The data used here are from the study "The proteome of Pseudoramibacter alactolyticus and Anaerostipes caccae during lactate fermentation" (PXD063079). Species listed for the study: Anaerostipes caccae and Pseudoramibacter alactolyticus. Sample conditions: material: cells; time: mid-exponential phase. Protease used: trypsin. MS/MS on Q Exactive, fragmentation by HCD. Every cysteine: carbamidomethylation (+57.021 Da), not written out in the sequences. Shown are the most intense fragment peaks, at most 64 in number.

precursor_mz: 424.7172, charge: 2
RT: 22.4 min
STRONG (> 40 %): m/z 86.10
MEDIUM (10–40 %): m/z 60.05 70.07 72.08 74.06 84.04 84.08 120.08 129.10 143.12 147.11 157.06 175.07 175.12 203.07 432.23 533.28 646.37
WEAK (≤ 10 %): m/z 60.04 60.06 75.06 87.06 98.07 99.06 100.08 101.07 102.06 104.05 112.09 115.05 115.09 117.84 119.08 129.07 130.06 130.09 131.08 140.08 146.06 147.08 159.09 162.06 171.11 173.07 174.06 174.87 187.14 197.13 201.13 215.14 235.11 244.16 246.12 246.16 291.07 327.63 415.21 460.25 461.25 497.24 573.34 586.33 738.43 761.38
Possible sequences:
#1 SDLTWAR	high
PTMs: none
Formula: C37H57N11O12
Calculated mass: 847.4188 Da
Backbone bonds with an ion: 5 of 6
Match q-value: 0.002
Protein's organism: Pseudoramibacter alactolyticus
Precursor neutral mass: 847.420 Da
Identified fragments:
60.05,a1
74.06,Imm-T
86.10,Imm-L/I
112.09,Imm-R-17
159.09,Imm-W
175.07,a2
175.12,y1
203.07,b2
246.16,y2
415.21,y3-17
432.23,y3
533.28,y4
646.37,y5